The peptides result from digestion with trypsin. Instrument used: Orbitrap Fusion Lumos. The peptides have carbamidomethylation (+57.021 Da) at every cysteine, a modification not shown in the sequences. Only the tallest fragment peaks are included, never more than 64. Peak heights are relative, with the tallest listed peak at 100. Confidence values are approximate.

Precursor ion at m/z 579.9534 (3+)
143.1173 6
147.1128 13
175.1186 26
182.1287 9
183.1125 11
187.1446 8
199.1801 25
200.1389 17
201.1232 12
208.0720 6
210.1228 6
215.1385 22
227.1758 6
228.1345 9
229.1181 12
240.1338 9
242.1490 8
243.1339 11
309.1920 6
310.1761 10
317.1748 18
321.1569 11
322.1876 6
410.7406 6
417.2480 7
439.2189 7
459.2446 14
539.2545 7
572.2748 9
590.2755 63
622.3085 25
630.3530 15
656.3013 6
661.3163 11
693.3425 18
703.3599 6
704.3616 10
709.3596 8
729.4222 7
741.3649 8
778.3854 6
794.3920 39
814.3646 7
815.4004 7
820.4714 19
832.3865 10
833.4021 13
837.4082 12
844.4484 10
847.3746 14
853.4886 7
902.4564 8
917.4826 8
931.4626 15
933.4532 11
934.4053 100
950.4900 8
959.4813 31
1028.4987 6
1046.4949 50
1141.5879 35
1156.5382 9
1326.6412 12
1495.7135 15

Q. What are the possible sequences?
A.
1. IEKEDESLTAYHFR [confident, 99%]

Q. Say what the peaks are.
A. 175.12 -> y1, 215.14 -> a2, 243.13 -> b2, 322.19 -> y2, 459.24 -> y3, 622.31 -> y4, 693.34 -> y5, 794.39 -> y6, 1495.71 -> y12

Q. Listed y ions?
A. y1, y2, y3, y4, y5, y6 and y12.

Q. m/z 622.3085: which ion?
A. m/z 622.3085 represents y4, namely the last 4 residues (YHFR), charge 1+.

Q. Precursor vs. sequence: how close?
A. Compared with the calculated m/z (579.9529), the error amounts to +0.8 ppm.

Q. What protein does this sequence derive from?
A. Uncharacterized protein (g.43788, A0A1B6FQX4, Cuerna arida), residues 92 to 105 (not unique: other genes encoding it, 2).